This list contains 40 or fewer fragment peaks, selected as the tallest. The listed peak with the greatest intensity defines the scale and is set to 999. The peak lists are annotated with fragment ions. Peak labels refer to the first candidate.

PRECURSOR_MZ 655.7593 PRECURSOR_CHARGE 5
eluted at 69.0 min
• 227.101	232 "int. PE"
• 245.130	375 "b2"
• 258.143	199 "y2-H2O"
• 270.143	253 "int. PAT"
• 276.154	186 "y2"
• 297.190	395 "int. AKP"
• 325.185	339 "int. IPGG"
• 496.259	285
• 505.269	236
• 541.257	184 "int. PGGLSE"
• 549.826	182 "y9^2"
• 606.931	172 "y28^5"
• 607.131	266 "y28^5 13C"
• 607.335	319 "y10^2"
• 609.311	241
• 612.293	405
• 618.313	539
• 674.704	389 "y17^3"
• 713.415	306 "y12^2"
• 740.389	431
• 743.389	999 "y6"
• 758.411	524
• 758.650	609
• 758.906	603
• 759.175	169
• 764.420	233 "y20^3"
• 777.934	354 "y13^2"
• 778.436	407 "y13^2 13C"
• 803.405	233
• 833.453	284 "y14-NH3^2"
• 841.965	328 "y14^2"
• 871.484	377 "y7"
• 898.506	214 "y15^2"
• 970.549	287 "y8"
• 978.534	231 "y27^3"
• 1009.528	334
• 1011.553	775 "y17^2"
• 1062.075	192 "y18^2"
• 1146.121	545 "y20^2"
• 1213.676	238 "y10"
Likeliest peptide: MIPGGLSEAKPATPEIQEIVDKVKPQLEEK
Confidence: 0.99
Other candidates: none close
Precursor mass error: +2.2 ppm; Protein: Cystatin-A (CSTA, P01040); Residues: 1-30; Measured neutral mass: 3273.760 Da

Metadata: Sample origin: Homo sapiens. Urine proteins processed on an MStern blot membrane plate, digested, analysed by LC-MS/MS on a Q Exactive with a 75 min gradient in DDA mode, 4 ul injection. Sample conditions: material: urine; method: MStern blot, Q Exactive, 75 min gradient, DDA. Digested with trypsin. The experiment used HCD for fragmentation.